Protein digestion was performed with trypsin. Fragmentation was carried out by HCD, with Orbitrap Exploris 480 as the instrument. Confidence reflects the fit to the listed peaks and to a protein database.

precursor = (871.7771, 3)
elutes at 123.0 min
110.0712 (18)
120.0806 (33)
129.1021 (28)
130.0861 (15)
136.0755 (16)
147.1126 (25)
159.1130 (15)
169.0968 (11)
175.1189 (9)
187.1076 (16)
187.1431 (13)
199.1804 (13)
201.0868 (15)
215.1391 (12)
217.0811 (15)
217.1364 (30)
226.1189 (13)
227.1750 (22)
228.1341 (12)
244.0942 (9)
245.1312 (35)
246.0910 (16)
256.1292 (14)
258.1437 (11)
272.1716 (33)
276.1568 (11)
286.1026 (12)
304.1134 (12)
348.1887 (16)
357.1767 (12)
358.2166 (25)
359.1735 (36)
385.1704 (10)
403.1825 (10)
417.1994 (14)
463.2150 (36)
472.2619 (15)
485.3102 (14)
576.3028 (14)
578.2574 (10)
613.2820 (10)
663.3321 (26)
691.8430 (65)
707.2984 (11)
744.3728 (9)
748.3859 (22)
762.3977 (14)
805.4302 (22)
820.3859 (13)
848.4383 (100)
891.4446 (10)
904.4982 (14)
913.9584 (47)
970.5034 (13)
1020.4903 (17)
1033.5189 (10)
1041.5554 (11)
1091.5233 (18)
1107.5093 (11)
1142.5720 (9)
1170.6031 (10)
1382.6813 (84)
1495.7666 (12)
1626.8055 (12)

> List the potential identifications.
VSSELNMIIMLPDEHVELSTVEK
Confidence in the match: 99%

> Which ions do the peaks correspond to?
  110.0712 immonium H
  129.1021 y1-H2O
  130.0861 y1-NH3
  147.1126 y1
  159.1130 a2
  169.0968 b2-H2O
  187.1076 b2
  256.1292 b3-H2O
  258.1437 y2-H2O
  276.1568 y2
  286.1026 internal SSE-H2O
  304.1134 internal SSE
  357.1767 internal ELN
  358.2166 internal MII
  359.1735 internal LNM
  385.1704 b4-H2O
  403.1825 b4
  417.1994 internal SSEL
  472.2619 internal LNMI
  578.2574 internal PDEHV
  613.2820 b6-NH3
  691.8430 y12 2+
  707.2984 internal PDEHVE
  748.3859 y13 2+
  805.4302 y7
  904.4982 y8
  1041.5554 y9
  1170.6031 y10
  1382.6813 y12
  1495.7666 y13
  1626.8055 y14

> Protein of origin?
Serpin B6 (Serpinb6, Q60854), residues 226 to 248; number of other genes with the same peptide: 1.

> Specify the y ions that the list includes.
y1, y2, y7, y8, y9, y10, y12, y13 and y14.

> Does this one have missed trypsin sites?
No missed cleavages.